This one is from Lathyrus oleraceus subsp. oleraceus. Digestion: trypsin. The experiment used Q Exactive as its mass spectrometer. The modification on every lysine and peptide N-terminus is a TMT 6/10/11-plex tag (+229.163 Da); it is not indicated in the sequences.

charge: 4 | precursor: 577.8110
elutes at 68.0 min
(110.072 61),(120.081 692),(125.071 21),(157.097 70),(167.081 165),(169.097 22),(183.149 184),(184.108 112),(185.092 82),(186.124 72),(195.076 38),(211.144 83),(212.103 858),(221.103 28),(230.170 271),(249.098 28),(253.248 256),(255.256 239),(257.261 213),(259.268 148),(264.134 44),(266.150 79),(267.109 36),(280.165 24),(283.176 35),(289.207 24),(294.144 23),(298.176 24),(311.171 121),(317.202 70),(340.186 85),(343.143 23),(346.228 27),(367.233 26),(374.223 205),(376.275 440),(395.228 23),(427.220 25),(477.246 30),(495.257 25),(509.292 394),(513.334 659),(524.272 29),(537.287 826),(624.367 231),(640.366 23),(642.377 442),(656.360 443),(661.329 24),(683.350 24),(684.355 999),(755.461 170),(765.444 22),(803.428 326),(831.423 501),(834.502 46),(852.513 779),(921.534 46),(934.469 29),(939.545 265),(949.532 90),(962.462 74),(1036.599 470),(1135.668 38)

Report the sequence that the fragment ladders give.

The precursor appears at m/z 577.8110 with charge 4+; its neutral mass is 2307.215 Da.

y series, C-terminal end first, starting from the mass of water plus a proton (19.018):
y1 376.275: +357.257 = K(+229.16)
y2 513.334: +137.059 = H
y3 642.377: +129.043 = E
y4 755.461: +113.084 = L/I
y5 852.513: +97.052 = P
y6 939.545: +87.032 = S
y7 1036.599: +97.054 = P
y8 1135.668: +99.069 = V
Remainder from the last y ion to MH+: 1172.55 = a gap of unknown composition

b series, reading in from the N-terminus, initial value a proton (1.007):
b1 317.202: +316.195 = S with the terminal +229.16
b2 374.223: +57.021 = G
b3 537.287: +163.064 = Y
b4 684.355: +147.068 = F
b5 831.423: +147.068 = F
b6 962.462: +131.039 = M

b 962.462 plus y 1135.668 differs from the neutral mass plus two protons by 211.10 = possibly N + P (order not shown)

Together the steps give SGYFFM(211.10 Da)VPSPLEHK, with each open stretch written as its mass. Any L could be I.

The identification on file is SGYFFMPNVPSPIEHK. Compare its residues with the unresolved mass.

211.10 = PN (calculated 211.096)
Its calculated mass is 2307.213 Da, and the precursor gives 2307.215.

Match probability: 99%
Ions assigned: {"110.072": "Imm-H", "120.081": "Imm-F", "157.097": "int. PS-CO", "167.081": "int. PS-H2O", "183.149": "int. PI-CO", "184.108": "int. PN-CO", "185.092": "int. PS", "211.144": "int. PI", "212.103": "int. PN", "230.170": "cleaved tag", "249.098": "int. EH-H2O", "267.109": "int. EH", "280.165": "int. SPI-H2O", "289.207": "a1", "298.176": "int. SPI", "311.171": "int. PNV", "317.202": "b1", "340.186": "int. PIE", "343.143": "int. MPN", "346.228": "a2", "374.223": "b2", "376.275": "y1", "395.228": "int. PSPI", "427.220": "int. SPIE", "477.246": "int. PIEH", "495.257": "int. PNVPS", "509.292": "a3", "513.334": "y2", "524.272": "int. PSPIE", "537.287": "b3", "624.367": "y3-H2O", "642.377": "y3", "656.360": "a4", "661.329": "int. PSPIEH", "684.355": "b4", "755.461": "y4", "803.428": "a5", "831.423": "b5", "834.502": "y5-H2O", "852.513": "y5", "921.534": "y6-H2O", "934.469": "a6", "939.545": "y6", "962.462": "b6", "1036.599": "y7", "1135.668": "y8"}